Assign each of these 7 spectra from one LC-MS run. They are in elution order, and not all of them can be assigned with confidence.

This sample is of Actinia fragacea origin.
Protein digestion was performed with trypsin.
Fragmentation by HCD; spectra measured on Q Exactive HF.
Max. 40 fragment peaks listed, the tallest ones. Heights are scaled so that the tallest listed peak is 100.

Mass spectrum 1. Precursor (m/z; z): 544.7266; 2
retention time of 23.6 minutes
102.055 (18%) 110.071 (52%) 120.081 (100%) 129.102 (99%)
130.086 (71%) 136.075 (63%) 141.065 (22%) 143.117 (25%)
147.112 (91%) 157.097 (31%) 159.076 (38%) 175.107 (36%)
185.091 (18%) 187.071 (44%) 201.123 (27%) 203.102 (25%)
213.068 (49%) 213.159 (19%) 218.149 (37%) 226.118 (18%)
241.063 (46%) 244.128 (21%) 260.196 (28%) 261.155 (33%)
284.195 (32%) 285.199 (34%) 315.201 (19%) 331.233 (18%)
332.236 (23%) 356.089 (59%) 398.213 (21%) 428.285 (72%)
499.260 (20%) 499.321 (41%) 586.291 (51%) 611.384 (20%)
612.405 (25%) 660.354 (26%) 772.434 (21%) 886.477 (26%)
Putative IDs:
  C(+39.99)PDFSTHNK, 0.75
Measured neutral mass: 1087.439 Da
Annotated peaks:
| m/z | ion |
|---|---|
| 110.071 | imm H |
| 120.081 | imm F |
| 129.102 | y1-18 |
| 130.086 | y1-17 |
| 147.112 | y1 |
| 213.068 | a2 |
| 241.063 | b2 |
| 244.128 | y2-17 |
| 261.155 | y2 |
| 356.089 | b3 |
| 398.213 | y3 |
| 499.260 | y4 |
| 586.291 | y5 |

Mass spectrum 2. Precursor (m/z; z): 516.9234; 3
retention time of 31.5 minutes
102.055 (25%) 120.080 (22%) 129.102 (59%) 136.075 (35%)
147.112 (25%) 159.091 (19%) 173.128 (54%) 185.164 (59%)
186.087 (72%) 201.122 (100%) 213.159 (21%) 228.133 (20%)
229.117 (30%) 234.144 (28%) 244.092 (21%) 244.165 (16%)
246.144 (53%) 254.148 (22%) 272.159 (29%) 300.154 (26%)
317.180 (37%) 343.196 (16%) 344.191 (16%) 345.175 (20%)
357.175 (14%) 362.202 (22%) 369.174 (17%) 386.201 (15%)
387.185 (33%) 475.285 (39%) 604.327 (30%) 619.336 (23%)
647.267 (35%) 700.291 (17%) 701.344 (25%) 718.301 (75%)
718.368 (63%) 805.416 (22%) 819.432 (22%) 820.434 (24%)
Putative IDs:
  KEMEEALNELQSK, 0.98
Monoisotopic mass: 1547.7501 Da; Protein: Major antigen-like (LOC116302485, A0A6P8ILG1); Location: 2109-2121; Measured neutral mass: 1547.748 Da
Annotated peaks:
| m/z | ion |
|---|---|
| 102.055 | imm E |
| 129.102 | y1-18 |
| 147.112 | y1 |
| 234.144 | y2 |
| 344.191 | y3-18 |
| 345.175 | y3-17 |
| 357.175 | internal LNE |
| 362.202 | y3 |
| 475.285 | y4 |
| 604.327 | y5 |
| 647.267 | b5 |
| 700.291 | b6-18 |
| 701.344 | y6-17 |
| 718.301 | b6 |
| 718.368 | y6 |

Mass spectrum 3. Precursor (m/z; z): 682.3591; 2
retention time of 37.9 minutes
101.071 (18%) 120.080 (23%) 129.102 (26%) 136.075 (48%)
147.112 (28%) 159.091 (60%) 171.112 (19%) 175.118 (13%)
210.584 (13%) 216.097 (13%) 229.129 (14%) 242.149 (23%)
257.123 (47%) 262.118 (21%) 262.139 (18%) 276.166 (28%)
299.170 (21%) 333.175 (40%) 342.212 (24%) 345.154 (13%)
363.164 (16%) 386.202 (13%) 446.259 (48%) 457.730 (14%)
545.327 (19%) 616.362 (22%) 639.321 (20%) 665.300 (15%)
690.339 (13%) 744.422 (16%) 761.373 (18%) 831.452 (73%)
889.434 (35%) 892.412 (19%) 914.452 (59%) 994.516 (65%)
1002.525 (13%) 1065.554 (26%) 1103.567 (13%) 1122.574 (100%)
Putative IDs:
  GAIGAYSQAVIADK, 0.99
Monoisotopic mass: 1362.7143 Da; Protein: 2-iminobutanoate/2-iminopropanoate deaminase-like isoform X2 (LOC116288938, A0A6P8HGF7); Location: 24-37; Measured neutral mass: 1362.704 Da
Annotated peaks:
| m/z | ion |
|---|---|
| 101.071 | a2 |
| 129.102 | y1-18 |
| 136.075 | imm Y |
| 147.112 | y1 |
| 171.112 | internal IG |
| 216.097 | internal SQ |
| 242.149 | b3 |
| 262.139 | y2 |
| 299.170 | b4 |
| 333.175 | y3 |
| 386.202 | internal SQAV |
| 446.259 | y4 |
| 545.327 | y5 |
| 616.362 | y6 |
| 744.422 | y7 |
| 831.452 | y8 |
| 994.516 | y9 |
| 1065.554 | y10 |
| 1122.574 | y11 |

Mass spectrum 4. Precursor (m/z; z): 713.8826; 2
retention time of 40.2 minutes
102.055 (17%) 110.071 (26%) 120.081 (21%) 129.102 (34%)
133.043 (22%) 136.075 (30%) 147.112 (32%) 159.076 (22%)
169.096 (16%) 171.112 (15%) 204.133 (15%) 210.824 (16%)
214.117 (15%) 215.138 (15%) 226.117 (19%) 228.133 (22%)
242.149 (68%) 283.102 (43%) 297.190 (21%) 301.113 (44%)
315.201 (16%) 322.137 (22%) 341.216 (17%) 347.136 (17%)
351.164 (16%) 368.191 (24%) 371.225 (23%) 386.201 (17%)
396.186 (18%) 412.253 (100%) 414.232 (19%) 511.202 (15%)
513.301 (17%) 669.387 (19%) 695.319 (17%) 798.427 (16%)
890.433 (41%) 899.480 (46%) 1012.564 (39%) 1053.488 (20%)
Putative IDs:
  EGNILTEGVTPPAK at M+1, 0.99
Monoisotopic mass: 1424.7511 Da; Protein: Dihydropyrimidine dehydrogenase [NADP(+)] (LOC116293513, A0A6P8HKB1); Location: 895-908; Measured neutral mass: 1425.751 Da (M+1 peak)
Annotated peaks:
| m/z | ion |
|---|---|
| 102.055 | a1 |
| 129.102 | y1-18 |
| 147.112 | y1 |
| 159.076 | a2 |
| 169.096 | internal PA |
| 215.138 | internal LT |
| 228.133 | internal NI |
| 283.102 | b3-18 |
| 297.190 | y3-18 |
| 301.113 | b3 |
| 315.201 | y3 |
| 341.216 | internal NIL |
| 396.186 | b4-18 |
| 412.253 | y4 |
| 513.301 | y5 |
| 669.387 | y7 |
| 798.427 | y8 |
| 899.480 | y9 |
| 1012.564 | y10 |

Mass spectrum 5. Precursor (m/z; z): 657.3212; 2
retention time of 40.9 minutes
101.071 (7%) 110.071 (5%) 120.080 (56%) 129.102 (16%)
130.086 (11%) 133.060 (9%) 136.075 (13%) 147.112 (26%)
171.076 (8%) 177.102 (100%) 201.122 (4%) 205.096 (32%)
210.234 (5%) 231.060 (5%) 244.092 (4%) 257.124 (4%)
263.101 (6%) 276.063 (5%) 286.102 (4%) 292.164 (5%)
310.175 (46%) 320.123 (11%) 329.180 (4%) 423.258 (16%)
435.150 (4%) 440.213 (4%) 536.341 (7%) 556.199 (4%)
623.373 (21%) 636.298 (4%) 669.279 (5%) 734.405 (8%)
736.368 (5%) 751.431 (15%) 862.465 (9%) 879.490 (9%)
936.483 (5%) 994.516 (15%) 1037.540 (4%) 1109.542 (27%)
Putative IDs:
  GFDDQQSLIYK, 0.99
Monoisotopic mass: 1312.6299 Da; Measured neutral mass: 1312.628 Da
Annotated peaks:
| m/z | ion |
|---|---|
| 101.071 | imm Q |
| 120.080 | imm F |
| 129.102 | y1-18 |
| 130.086 | y1-17 |
| 136.075 | imm Y |
| 147.112 | y1 |
| 177.102 | a2 |
| 201.122 | internal SL |
| 205.096 | b2 |
| 231.060 | internal DD |
| 244.092 | internal DQ |
| 257.124 | internal QQ |
| 263.101 | internal FD |
| 292.164 | y2-18 |
| 310.175 | y2 |
| 320.123 | b3 |
| 329.180 | internal QSL |
| 423.258 | y3 |
| 435.150 | b4 |
| 536.341 | y4 |
| 623.373 | y5 |
| 734.405 | y6-17 |
| 751.431 | y6 |
| 862.465 | y7-17 |
| 879.490 | y7 |
| 994.516 | y8 |
| 1109.542 | y9 |

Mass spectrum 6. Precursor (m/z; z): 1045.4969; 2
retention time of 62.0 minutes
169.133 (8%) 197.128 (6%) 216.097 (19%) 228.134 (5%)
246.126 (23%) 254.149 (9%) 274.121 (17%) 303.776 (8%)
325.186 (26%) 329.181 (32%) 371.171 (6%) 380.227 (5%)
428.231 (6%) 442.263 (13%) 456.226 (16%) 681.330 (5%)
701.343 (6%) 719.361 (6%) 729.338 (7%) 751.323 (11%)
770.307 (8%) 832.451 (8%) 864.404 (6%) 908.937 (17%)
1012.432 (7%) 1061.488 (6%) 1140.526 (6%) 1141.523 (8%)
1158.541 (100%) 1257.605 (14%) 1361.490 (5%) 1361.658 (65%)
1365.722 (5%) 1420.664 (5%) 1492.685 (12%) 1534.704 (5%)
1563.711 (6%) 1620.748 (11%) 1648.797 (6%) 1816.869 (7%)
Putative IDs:
  C(+57.02)LPVGAMPEGTIISC(+57.02)VEEK, 0.90
Monoisotopic mass: 2088.9894 Da; Protein: Large ribosomal subunit protein uL2 (LOC116300781, A0A6P8IFR2); Location: 101-119; Measured neutral mass: 2088.979 Da
Annotated peaks:
| m/z | ion |
|---|---|
| 228.134 | internal VGA |
| 246.126 | a2 |
| 254.149 | internal PVG |
| 274.121 | b2 |
| 325.186 | internal PVGA |
| 371.171 | b3 |
| 456.226 | internal PVGAM |
| 681.330 | y12^2 |
| 701.343 | a7 |
| 729.338 | b7 |
| 751.323 | y6 |
| 864.404 | y7 |
| 908.937 | y17^2 |
| 1361.658 | y12 |
| 1492.685 | y13 |
| 1563.711 | y14 |
| 1620.748 | y15 |
| 1816.869 | y17 |

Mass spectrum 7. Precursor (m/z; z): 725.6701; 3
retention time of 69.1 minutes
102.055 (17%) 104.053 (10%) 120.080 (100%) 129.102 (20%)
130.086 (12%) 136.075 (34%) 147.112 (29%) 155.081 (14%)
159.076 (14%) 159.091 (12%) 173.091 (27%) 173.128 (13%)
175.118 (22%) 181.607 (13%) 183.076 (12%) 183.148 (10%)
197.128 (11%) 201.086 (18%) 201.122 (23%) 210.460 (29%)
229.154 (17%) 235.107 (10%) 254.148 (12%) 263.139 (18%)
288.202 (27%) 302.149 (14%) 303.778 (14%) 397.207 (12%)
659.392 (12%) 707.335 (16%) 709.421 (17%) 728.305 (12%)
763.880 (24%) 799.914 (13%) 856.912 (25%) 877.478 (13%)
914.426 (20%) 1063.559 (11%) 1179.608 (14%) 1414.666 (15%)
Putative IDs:
  EAFDN(+0.98)AISELDKLSEDSYK, 0.85
Monoisotopic mass: 2173.9903 Da; Protein: 14-3-3-like protein (LOC116304787, A0A6P8IWK4); Location: 200-218; Measured neutral mass: 2173.988 Da
Annotated peaks:
| m/z | ion |
|---|---|
| 102.055 | a1 |
| 120.080 | imm F |
| 129.102 | y1-18 |
| 130.086 | y1-17 |
| 136.075 | imm Y |
| 147.112 | y1 |
| 173.091 | a2 |
| 173.128 | internal IS-28 |
| 183.076 | b2-18 |
| 201.086 | b2 |
| 201.122 | internal IS |
| 397.207 | y3 |
| 707.335 | y12^2 |
| 728.305 | y6 |
| 763.880 | y13^2 |
| 856.912 | y15^2 |
| 914.426 | y16^2 |